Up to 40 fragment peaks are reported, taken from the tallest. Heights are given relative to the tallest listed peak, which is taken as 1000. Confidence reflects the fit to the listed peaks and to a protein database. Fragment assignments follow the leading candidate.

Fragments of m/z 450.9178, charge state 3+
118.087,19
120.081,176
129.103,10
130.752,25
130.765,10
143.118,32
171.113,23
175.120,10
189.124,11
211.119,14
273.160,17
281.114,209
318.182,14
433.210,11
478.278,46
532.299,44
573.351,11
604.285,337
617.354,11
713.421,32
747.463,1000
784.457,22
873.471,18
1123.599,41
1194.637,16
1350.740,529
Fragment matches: 175.12 y1 +R | 478.28 y4 +FVG | 747.46 y6 +LR | 1123.60 y9 +FND | 604.29 b5 | 873.47 b7 +LR | 617.35 y5-NH3 | 211.12 b2-NH3 | 1350.74 precursor | 120.08 imm F
Proposed sequence: ARFNDLRFVGR
Match confidence: strong
PTMs: none
Chemical formula: C60H95N21O15
Calculated mass: 1349.7317 Da
Intensity explained: 81%
Bond coverage: 4 of 10
Neutral mass: 1349.732 Da
Stretches of unproven order: A1-R2, F3-D5, L6-R7, F8-G10

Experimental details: Material from Homo sapiens was analysed. Sample details: material: xenograft tumor from NSG mouse; clinical group: acute myeloid leukemia; extract: MHC class I peptides. Undigested sample; no protease applied. Source instrument: Q Exactive HF.